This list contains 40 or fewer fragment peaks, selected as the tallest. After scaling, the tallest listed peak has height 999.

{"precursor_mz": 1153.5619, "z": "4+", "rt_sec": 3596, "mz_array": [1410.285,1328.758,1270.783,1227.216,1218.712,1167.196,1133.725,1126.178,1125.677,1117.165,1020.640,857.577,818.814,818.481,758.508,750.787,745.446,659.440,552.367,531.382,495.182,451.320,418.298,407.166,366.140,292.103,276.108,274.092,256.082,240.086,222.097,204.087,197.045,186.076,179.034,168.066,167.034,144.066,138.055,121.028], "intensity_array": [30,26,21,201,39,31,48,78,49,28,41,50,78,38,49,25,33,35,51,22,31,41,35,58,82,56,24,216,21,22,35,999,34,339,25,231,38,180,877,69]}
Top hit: (tmtpro)-LLQVVYLHSNN(HexNAc7Hex4NeuAc1)ITK(tmtpro)
Posterior probability: 0.90
Monoisotopic mass: 4610.2016 Da; Precursor error: +3.7 ppm; Intensity explained: 88%; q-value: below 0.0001; From protein: Biglycan (BGN, P21810); Position in protein: 301-314; Measured neutral mass: 4610.218 Da; Order taken from the database: S9-I12
Assignments:
- ox HexNAc, 204.087
- ox HexNAc fragment, 138.055
- ox HexNAc-H2O, 186.076
- ox HexNAc-2H2O, 168.066
- ox NeuAc-H2O, 274.092
- Y1^2, 1227.216
- ox HexNAc fragment, 144.066
- ox HexHexNAc, 366.140
- Y1^3 M+1, 818.814
- Y0^2 M+1, 1126.178
- ox NeuAc, 292.103
- y2, 552.367
- b5, 857.577
- b4, 758.508
- Y0^2, 1125.677
- b7, 1133.725
- y1, 451.320
- b6, 1020.640
- Y1^3, 818.481
- b3, 659.440
- b1, 418.298
- Y2^2, 1328.758
- Y0^3, 750.787
- b2, 531.382
- b8, 1270.783

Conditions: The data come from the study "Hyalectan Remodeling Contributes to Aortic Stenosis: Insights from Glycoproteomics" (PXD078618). This sample is of Homo sapiens origin. Experimental condition: material: aortic valve leaflet; extract: guanidine HCl extract, glycopeptide enriched (HILIC-Z); multiplexed groups: control valve, noncalcified and calcified regions of diseased valve, pooled reference. The protease here was trypsin. Instrument = Orbitrap Ascend; fragmentation = HCD.